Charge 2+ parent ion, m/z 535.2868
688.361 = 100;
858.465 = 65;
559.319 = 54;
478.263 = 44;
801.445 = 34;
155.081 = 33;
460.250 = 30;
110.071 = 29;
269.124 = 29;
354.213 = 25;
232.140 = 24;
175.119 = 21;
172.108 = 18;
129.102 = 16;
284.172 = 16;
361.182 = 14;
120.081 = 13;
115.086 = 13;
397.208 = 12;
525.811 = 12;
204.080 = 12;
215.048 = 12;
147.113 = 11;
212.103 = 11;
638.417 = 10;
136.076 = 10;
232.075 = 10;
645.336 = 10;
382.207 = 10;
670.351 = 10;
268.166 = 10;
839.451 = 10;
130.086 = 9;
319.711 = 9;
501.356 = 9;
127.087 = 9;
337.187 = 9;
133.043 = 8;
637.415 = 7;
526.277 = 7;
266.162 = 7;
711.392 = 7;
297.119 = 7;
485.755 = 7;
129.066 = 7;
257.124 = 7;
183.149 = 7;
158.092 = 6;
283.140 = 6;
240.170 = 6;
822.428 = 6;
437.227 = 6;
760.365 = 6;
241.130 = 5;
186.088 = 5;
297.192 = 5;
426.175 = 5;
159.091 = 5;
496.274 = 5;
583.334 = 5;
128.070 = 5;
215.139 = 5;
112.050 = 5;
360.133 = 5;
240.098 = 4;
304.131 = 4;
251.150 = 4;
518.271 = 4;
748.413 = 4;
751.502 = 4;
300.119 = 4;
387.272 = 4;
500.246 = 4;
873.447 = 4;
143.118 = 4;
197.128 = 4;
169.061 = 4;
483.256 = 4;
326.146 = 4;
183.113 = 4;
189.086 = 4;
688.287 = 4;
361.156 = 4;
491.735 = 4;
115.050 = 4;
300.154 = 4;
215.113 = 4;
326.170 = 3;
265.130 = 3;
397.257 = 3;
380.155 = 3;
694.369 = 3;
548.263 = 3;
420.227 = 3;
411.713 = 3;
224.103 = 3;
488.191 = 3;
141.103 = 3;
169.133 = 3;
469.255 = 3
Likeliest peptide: GGPGLEVVEGR [0.99]
PTMs: none; Chemical formula: C45H76N14O16; Calculated monoisotopic mass: 1068.5564 Da; Error: +2.5 ppm; Intensity explained: 54%; Backbone bonds with an ion: 9 of 10; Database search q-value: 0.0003
Fragment annotation: 688.36: y6, 858.47: y8, 559.32: y5, 478.26: y9 2+, 801.45: y7, 155.08: int. GP, 460.25: y4, 269.12: b4, 354.21: a5, 232.14: y2, 175.12: y1, 361.18: y3, 397.21: int. PGLE, 212.10: b3, 382.21: b5, 670.35: y6-H2O, 268.17: int. PGL, 127.09: int. GP-CO, 526.28: p-H2O 2+, 158.09: y1-NH3, 241.13: a4, 496.27: int. PGLEV, 115.05: b2, 300.15: int. GLE, 215.11: y2-NH3, 469.26: y9-H2O 2+

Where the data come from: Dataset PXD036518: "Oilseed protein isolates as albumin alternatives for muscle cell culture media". Experimental condition: organism: Brassica napus; material: rapeseed protein isolate; extract: alkaline extraction, acid precipitation, soluble at pH 7.2, ultrafiltration 3 kDa. The protease used was trypsin. The instrument was Orbitrap Exploris 480, and the fragmentation method was HCD.